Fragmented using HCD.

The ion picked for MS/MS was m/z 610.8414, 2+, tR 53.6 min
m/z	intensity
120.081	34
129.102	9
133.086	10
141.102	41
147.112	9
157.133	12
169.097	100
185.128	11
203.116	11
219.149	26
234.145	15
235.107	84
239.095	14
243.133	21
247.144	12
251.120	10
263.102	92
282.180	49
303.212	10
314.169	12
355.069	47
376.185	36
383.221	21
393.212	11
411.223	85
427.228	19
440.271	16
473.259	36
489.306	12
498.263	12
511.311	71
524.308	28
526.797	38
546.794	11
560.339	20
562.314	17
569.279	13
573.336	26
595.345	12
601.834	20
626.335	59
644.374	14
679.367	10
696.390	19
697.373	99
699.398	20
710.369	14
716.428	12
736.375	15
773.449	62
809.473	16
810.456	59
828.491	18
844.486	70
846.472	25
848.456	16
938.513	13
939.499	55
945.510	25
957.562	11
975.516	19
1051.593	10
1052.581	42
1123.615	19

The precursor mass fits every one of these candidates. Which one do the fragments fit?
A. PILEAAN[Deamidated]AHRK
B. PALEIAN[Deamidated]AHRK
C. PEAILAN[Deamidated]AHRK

B. Matches among the b and y ions: 11 for A, 18 for B and 13 for C.

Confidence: near certain
Ion assignments: 169.097: b2, 697.373: y6, 411.223: b4, 511.311: y4, 810.456: y7, 626.335: y5, 939.499: y8, 282.180: b3, 1052.581: y9, 141.102: a2, 526.797: y9++, 524.308: b5, 243.133: internal LE, 601.834: p-H2O++, 1123.615: y10, 562.314: y10++, 440.271: y3, 710.369: b7, 157.133: internal AL-CO, 314.169: internal ALE, 595.345: b6, 185.128: internal AL, 393.212: b4-H2O, 303.212: y2, 129.102: y1-H2O, 147.112: y1